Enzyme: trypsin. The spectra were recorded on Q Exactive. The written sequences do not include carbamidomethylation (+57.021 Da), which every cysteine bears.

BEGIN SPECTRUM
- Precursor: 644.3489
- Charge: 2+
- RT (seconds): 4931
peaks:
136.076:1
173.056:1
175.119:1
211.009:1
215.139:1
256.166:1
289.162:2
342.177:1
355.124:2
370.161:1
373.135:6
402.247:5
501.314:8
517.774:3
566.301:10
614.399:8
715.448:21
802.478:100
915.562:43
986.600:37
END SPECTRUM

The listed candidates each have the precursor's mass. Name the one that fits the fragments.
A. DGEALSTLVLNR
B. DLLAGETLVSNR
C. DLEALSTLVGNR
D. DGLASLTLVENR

A = DGEALSTLVLNR. b and y ions that find a matching peak: 11 for A, 2 for B, 2 for C and 3 for D.

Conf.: very high
Fragment annotation:
173.056: b2
175.119: y1
215.139: int. TL
289.162: y2
355.124: b4-H2O
373.135: b4
402.247: y3
501.314: y4
614.399: y5
715.448: y6
802.478: y7
915.562: y8
986.600: y9